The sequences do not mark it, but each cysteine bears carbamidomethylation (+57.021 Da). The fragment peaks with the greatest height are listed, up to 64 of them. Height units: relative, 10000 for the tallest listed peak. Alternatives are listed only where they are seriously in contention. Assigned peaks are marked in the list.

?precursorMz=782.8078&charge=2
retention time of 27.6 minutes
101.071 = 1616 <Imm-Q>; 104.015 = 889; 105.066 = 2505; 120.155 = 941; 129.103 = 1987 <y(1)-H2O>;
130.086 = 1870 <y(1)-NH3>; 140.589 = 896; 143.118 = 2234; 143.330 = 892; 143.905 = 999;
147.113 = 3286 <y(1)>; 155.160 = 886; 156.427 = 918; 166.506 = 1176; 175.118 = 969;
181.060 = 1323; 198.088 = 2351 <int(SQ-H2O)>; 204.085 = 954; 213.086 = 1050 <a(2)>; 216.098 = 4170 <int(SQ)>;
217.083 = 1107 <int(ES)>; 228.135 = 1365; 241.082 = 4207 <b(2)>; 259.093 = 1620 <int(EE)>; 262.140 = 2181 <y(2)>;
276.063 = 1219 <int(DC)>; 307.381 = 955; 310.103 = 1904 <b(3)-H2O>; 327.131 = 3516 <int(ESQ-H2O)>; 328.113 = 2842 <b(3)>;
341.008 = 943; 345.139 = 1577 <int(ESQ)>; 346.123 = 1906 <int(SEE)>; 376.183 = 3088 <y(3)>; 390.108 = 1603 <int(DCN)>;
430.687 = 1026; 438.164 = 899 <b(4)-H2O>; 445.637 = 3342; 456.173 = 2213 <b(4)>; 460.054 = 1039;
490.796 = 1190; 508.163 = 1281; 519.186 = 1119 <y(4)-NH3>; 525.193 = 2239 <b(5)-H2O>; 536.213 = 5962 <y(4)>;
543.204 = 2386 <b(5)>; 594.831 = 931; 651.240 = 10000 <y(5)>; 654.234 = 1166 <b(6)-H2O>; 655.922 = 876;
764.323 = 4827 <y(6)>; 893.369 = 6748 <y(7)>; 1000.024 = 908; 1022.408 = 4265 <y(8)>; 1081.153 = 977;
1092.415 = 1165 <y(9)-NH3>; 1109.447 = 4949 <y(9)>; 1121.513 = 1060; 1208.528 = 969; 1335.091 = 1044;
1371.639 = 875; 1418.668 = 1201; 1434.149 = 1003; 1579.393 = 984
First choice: [-17.0265]-QESQSEEIDCNDK
How sure: confident
Monoisotopic mass: 1563.5995 Da
Error: +1.0 ppm
Share of listed intensity explained: 71%
Measured neutral mass: 1563.601 Da
Order taken from the database: Q1-E2

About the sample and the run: Sample source (organism): Homo sapiens. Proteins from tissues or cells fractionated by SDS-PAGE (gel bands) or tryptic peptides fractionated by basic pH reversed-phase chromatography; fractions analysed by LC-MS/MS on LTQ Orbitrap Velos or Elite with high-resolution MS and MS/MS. Sample conditions: clinical group: histologically normal; time: adult; material: adrenal gland; extract: basic reversed-phase peptide fractionation; method: basic reversed-phase fractionation, LTQ Orbitrap Velos; fraction: 03. Fragmentation used: HCD.